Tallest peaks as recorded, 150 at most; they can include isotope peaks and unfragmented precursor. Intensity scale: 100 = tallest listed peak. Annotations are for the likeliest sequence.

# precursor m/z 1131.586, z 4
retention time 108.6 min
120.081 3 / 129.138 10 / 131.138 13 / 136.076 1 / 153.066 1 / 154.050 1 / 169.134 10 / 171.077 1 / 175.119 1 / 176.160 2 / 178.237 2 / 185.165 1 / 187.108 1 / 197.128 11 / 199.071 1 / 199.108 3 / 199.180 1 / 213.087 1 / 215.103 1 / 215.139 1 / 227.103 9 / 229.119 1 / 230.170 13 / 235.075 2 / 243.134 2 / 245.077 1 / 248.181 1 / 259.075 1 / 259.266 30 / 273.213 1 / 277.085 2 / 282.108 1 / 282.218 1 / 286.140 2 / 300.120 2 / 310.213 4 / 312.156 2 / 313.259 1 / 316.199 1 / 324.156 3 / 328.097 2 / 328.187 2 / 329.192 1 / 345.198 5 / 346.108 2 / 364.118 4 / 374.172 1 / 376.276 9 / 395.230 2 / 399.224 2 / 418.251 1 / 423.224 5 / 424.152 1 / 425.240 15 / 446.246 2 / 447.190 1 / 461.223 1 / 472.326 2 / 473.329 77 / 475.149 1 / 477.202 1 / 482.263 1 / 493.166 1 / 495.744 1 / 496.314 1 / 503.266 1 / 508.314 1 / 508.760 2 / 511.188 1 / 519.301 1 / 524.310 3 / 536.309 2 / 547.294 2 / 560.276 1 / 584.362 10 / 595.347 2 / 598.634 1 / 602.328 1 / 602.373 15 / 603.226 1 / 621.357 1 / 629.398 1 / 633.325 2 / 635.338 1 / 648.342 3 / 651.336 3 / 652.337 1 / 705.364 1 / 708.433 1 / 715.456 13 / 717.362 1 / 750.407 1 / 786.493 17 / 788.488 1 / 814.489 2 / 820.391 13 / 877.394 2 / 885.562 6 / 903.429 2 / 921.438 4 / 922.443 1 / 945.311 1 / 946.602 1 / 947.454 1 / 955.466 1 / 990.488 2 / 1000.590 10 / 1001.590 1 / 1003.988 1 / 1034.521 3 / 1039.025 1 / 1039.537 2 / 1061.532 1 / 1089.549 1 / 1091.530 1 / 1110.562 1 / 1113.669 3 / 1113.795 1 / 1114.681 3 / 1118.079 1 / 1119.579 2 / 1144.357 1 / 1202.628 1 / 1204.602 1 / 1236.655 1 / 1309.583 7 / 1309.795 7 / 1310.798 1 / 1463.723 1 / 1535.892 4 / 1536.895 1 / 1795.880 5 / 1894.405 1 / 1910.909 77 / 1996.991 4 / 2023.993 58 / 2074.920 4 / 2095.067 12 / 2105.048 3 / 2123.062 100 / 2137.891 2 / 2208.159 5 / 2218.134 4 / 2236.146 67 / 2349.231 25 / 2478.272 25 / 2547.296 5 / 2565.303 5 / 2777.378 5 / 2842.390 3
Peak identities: 376.276 = y1, 473.329 = y2, 602.373 = y3, 715.456 = y4, 786.493 = y5, 885.562 = y6, 1000.590 = y7, 1113.669 = y8, 1309.795 = y10, 1535.892 = y12, 345.198 = b1, 446.246 = b2, 547.294 = b3, 648.342 = b4, 705.364 = b5, 820.391 = b6, 921.438 = b7, 1034.521 = b8, 1309.583 = b10, 1795.880 = b12, 1910.909 = b13, 2023.993 = b14, 2123.062 = b15, 2236.146 = b16, 2349.231 = b17, 2478.272 = b18, 2565.303 = b19, 584.362 = y3-H2O, 903.429 = b7-H2O, 947.454 = b13-NH3 2+, 1003.988 = b14-NH3 2+, 2105.048 = b15-H2O, 2218.134 = b16-H2O, 2547.296 = b19-H2O, 2777.378 = b21-CH4SO, 418.251 = a2, 519.301 = a3, 2095.067 = a15, 2208.159 = a16, 169.134 = internal-PV-CO, 187.108 = internal-DV-CO, 197.128 = internal-PV, 199.108 = internal-PE-CO, 215.103 = internal-DV, 215.139 = internal-TL, 227.103 = internal-PE, 229.119 = internal-DL, 235.075 = internal-SM[Oxidation], 243.134 = internal-LE, 245.077 = internal-DE, 259.075 = internal-M[Oxidation]E-H2O, 277.085 = internal-M[Oxidation]E, 286.140 = internal-DVA, 310.213 = internal-PVI, 324.156 = internal-PEP, 328.187 = internal-DLV, 346.108 = internal-ESM[Oxidation]-H2O, 364.118 = internal-ESM[Oxidation], 374.172 = internal-EFP, 399.224 = internal-IDVA, 423.224 = internal-PEPV, 424.152 = internal-M[Oxidation]EF, 425.240 = internal-PVID, 477.202 = internal-LESM[Oxidation], 511.188 = internal-SM[Oxidation]EF, 524.310 = internal-PVIDV, 536.309 = internal-PEPVI, 595.347 = internal-PVIDVA, 651.336 = internal-PEPVID, 717.362 = internal-DEK[TMT6plex]D, 120.081 = imm. F, 230.170 = whole tag, 129.138 = reporter, 131.138 = reporter, 329.192 = internal-DLV isotope, 652.337 = internal-PEPVID isotope, 922.443 = b7 isotope, 1001.590 = y7 isotope, 1114.681 = y8 isotope, 1310.798 = y10 isotope, 1536.895 = y12 isotope
ID: [TMT6plex]-DTTTGDTLC[Carbamidomethyl]DEK[TMT6plex]DLVILESM[Oxidation]EFPEPVIDVAIEPK[TMT6plex], 99%
Mods: a TMT 6/10/11-plex tag on the N-terminus, carbamidomethylation on C9, a TMT 6/10/11-plex tag on K12, oxidation on M20 and a TMT 6/10/11-plex tag on K34
Formula: C190[13C]12H327N40[15N]3O68S2
Protein's organism: Bacillus subtilis

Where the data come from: The sample analysed here came from Bacillus subtilis PY79. Digestion protease: trypsin. MS used: Orbitrap Fusion.